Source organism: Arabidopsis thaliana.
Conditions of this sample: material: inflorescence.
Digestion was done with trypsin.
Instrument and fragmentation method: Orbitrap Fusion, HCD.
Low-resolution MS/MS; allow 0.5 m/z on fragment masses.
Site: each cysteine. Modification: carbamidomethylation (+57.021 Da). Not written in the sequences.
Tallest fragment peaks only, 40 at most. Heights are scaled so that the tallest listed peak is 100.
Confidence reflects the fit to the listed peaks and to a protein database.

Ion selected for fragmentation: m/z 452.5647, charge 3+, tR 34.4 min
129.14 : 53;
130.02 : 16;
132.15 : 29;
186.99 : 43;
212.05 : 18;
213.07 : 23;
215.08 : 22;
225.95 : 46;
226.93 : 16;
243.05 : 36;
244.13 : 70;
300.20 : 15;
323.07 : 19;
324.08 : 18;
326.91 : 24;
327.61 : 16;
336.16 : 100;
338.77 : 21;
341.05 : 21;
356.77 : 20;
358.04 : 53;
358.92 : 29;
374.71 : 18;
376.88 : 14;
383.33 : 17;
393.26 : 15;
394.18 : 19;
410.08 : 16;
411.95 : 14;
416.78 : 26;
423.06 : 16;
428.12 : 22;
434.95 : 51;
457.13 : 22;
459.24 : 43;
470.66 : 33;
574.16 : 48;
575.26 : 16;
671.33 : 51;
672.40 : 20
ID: NQDVLDPN(deam)SKPK (0.98)
Mass error: -0.4 ppm; Matched intensity: 49%; Backbone bonds with an ion: 8 of 11; Residues the ladder does not order: N1-Q2, S9-K10, P11-K12
Explained peaks:
129.14 : 53 <y1-H2O>;
130.02 : 16 <unknown>;
132.15 : 29 <unknown>;
186.99 : 43 <unknown>;
212.05 : 18 <unknown>;
213.07 : 23 <unknown>;
215.08 : 22 <a2>;
225.95 : 46 <unknown>;
226.93 : 16 <unknown>;
243.05 : 36 <b2>;
244.13 : 70 <y2>;
300.20 : 15 <unknown>;
323.07 : 19 <unknown>;
324.08 : 18 <unknown>;
326.91 : 24 <unknown>;
327.61 : 16 <unknown>;
336.16 : 100 <y6++>;
338.77 : 21 <unknown>;
341.05 : 21 <b3-NH3>;
356.77 : 20 <unknown>;
358.04 : 53 <b3>;
358.92 : 29 <unknown>;
374.71 : 18 <unknown>;
376.88 : 14 <unknown>;
383.33 : 17 <unknown>;
393.26 : 15 <unknown>;
394.18 : 19 <y7++>;
410.08 : 16 <unknown>;
411.95 : 14 <unknown>;
416.78 : 26 <unknown>;
423.06 : 16 <unknown>;
428.12 : 22 <unknown>;
434.95 : 51 <unknown>;
457.13 : 22 <b4>;
459.24 : 43 <y4>;
470.66 : 33 <unknown>;
574.16 : 48 <y5>;
575.26 : 16 <y5 M+1>;
671.33 : 51 <y6>;
672.40 : 20 <y6 M+1>